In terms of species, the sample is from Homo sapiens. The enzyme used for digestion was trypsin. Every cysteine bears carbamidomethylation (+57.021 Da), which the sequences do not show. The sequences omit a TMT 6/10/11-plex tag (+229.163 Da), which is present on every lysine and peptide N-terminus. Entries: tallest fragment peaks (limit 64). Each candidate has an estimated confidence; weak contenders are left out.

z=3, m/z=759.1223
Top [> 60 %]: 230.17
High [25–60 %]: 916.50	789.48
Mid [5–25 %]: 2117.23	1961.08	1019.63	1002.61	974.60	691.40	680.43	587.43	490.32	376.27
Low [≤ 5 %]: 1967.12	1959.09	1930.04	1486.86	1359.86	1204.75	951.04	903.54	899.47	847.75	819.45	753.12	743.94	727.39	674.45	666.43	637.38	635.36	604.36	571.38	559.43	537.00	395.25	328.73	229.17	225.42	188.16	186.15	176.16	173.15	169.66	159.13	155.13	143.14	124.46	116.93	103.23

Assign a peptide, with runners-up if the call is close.
KSDGGVKPQSNNK, 99%

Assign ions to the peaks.
230.17 is intact tag; 328.73 is b2-H2O^2; 376.27 is y1; 395.25 is b3^2; 490.32 is y2; 559.43 is a1; 571.38 is GGVK internal; 587.43 is b1; 604.36 is y3; 637.38 is y7^2; 674.45 is b2; 680.43 is b7^2; 691.40 is y4; 743.94 is y10^2; 753.12 is prec-H2O^3; 789.48 is b3; 819.45 is y5; 899.47 is y6-NH3; 903.54 is b5; 916.50 is y6; 974.60 is a6; 1002.61 is b6; 1359.86 is b7; 1486.86 is y10

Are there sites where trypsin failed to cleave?
The chain stayed uncut after K1, which makes 1.

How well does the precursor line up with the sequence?
Theory gives m/z 759.1228; the error is then -0.7 ppm.